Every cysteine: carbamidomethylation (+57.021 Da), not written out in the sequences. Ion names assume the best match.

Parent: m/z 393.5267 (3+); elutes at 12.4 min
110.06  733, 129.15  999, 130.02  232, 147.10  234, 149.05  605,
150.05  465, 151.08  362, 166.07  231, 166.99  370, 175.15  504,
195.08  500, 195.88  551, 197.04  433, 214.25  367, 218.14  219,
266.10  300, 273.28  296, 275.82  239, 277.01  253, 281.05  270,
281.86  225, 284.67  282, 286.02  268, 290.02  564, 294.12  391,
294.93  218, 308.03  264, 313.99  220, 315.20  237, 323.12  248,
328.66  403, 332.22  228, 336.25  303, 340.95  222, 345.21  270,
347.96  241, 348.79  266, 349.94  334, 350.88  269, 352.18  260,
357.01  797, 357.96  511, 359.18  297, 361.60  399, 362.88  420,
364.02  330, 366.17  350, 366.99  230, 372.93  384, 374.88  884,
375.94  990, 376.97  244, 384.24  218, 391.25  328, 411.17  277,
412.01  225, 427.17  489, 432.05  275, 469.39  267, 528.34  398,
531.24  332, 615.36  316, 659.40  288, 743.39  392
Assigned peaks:
y2 290.02
y3 427.17
y4 528.34
y5 615.36
y5++ 308.03
y6 743.39
y8++ 469.39
a2 or y3++ 214.25
H immonium 110.06
Sequence: QLGHQSTHRD
ID confidence: 99%
Modified residues: none | Elemental formula: C47H75N19O17 | Precursor mass error: -0.5 ppm | Share of listed intensity explained: 16% | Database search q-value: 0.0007 | Stretches of unproven order: Q1-L2, G3-H4, R9-D10

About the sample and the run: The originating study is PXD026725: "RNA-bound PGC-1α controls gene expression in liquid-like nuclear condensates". organism=Mus musculus. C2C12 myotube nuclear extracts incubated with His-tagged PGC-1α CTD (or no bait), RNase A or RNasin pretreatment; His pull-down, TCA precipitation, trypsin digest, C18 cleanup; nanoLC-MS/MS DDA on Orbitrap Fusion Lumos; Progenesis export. Digest: trypsin. Fragment tolerance: 0.5 m/z.